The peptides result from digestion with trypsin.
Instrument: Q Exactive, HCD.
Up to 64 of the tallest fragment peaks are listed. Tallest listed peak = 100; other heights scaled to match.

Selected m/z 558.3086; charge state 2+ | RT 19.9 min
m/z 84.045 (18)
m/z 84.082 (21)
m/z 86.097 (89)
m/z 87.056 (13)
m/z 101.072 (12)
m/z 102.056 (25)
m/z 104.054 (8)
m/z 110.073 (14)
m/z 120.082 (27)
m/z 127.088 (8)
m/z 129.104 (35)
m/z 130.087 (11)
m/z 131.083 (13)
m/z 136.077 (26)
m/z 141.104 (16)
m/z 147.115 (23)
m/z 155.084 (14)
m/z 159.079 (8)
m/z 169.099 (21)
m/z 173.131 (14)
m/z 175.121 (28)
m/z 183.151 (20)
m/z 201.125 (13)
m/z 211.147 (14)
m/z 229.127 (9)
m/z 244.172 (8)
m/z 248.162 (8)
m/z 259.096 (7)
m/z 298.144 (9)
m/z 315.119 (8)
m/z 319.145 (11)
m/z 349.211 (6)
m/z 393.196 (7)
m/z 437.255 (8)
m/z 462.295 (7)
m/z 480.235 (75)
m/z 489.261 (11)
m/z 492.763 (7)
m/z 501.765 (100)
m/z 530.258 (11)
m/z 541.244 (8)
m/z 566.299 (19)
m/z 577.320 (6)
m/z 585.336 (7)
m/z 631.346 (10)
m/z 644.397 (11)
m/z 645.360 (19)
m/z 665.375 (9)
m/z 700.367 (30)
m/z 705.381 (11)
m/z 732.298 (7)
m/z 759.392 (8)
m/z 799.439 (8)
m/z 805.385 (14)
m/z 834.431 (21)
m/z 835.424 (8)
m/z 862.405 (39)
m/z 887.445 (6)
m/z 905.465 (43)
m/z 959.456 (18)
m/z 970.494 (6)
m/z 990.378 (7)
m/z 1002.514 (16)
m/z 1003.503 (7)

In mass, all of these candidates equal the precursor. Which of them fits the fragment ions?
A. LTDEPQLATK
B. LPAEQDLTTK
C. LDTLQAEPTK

Candidate B. Counting the matched b and y ions gives 4 for A, 11 for B and 4 for C.

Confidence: secure
Fragment matches:
- 84.045: E-H2O immonium
- 84.082: K-NH3 immonium
- 86.097: L/I immonium
- 101.072: Q immonium
- 102.056: E immonium
- 129.104: y1-H2O
- 130.087: y1-NH3
- 147.115: y1
- 183.151: a2
- 211.147: b2
- 248.162: y2
- 298.144: int PAE
- 349.211: y3
- 462.295: y4
- 492.763: y9-H2O++
- 501.765: y9++
- 577.320: y5
- 705.381: y6
- 834.431: y7
- 887.445: y8-H2O
- 905.465: y8
- 1002.514: y9